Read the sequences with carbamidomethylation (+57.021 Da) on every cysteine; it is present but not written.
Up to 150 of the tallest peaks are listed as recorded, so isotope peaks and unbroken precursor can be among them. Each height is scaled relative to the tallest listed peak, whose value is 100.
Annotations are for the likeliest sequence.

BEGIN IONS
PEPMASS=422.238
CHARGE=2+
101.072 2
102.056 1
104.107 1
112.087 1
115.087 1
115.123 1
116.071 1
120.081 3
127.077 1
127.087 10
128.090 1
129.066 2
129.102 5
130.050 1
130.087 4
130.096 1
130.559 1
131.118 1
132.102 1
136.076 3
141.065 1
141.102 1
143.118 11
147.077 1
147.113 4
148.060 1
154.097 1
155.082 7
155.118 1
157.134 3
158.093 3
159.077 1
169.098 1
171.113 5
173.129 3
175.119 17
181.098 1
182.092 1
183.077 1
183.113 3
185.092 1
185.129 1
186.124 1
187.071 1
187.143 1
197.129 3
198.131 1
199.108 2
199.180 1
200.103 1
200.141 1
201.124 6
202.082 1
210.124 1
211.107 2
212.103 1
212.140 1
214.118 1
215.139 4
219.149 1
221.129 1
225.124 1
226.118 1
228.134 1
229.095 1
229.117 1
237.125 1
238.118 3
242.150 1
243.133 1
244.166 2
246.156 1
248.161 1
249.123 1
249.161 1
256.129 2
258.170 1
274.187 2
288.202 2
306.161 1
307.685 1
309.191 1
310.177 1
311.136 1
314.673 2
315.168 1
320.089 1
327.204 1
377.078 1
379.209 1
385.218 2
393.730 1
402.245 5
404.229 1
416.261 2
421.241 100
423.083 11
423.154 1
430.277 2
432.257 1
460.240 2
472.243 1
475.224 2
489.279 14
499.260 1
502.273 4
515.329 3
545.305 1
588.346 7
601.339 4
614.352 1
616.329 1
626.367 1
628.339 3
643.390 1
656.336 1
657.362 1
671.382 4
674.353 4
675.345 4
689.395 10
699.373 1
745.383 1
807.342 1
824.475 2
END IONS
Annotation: y1 +R 175.119; y2 +I 288.202; y3 +N 402.245; y4 +S 489.279; y5 +V 588.346; y6 +T 689.395; y7++ +P 393.730; b2 +GP 155.082; b3 +T 256.129; y1-NH3 158.093; y3-NH3 385.218; y6-H2O 671.382; b3-H2O 238.118; a2 127.087; a3 228.134; internal-SNI 315.168; immonium R-NH3 112.087; a2 M+1 128.090
Proposed sequence: GPTVSNIR - confident
Modified residues: none; Formula: C35H62N12O12; Theoretical neutral mass: 842.4610 Da; Share of listed intensity explained: 25%; Backbone bonds with an ion: 7 of 7; Protein match: Ribosome production factor 2 homolog (RPF2, Q9H7B2); Residues: 169-176; Residues whose order the peaks leave open: none

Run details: Taxon: Homo sapiens. Experimental condition: strain: HCT116 RAD21-mAID-mClover OsTIR1; material: chromatin-bound protein immunoprecipitate. The peptides come from proteins digested with trypsin. The peptides were measured on Q Exactive. Fragment peaks have been charge-reduced to 1+ wherever their charge could be determined.